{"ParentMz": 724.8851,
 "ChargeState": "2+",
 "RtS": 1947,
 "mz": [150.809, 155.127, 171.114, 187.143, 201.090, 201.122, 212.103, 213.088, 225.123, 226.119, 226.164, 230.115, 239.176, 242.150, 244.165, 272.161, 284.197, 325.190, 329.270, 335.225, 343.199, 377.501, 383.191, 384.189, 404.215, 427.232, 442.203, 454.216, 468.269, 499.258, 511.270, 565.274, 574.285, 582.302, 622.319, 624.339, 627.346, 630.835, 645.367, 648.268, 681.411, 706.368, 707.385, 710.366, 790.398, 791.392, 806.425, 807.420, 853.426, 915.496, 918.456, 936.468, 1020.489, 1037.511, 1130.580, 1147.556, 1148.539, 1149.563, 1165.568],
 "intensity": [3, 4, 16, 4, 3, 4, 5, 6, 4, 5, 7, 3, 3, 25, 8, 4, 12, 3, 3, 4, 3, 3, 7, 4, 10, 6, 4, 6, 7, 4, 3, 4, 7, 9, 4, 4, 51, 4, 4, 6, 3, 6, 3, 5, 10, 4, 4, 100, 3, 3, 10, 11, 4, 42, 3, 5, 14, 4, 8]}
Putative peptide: GLLQTEPQNNQAK(+8.01) [99%]
Modifications: a heavy SILAC label on K13
Precursor error: +3.2 ppm
Explained intensity: 62%
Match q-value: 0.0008
Species: Homo sapiens
Measured neutral mass: 1447.756 Da
Residues the ladder does not order: G1-L2, Q8-N9, N10-Q11
Fragment assignments: y1 (155.127), b2 (171.114), int QT-H2O (212.103), int PQ (226.119), y2 (226.164), int QT (230.115), int LQ (242.150), b3 (284.197), int LQT-H2O (325.190), int LQT (343.199), y7 2+ (404.215), y4 (468.269), y10-H2O 2+ (574.285), b6-H2O (624.339), y6 (710.366), y7-NH3 (790.398), y7 (807.420), y8-H2O (918.456), y8 (936.468), y9-NH3 (1020.489), y9 (1037.511), y10-H2O (1147.556), y10-NH3 (1148.539), y10 (1165.568)

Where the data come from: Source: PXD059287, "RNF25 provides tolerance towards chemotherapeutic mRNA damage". The sample under study is from Homo sapiens. SILAC HAP1 lysates (RIPA, 500 mM NaCl, sonication) pooled 1:1:1, acetone precipitated, trypsin digested; diGly antibody or TiO2 enrichment, SCX fractionation, StageTips; nanoLC C18 55 cm, DDA top15 HCD on Orbitrap. The sample: strain: HAP1; material: cells; dose: 5 µM; time: 4 hours; extract: diGly (ubiquitin remnant) peptide enrichment. Proteins were proteolysed with trypsin. The peptide ions were fragmented by HCD; the mass spectrometer was Q Exactive Plus.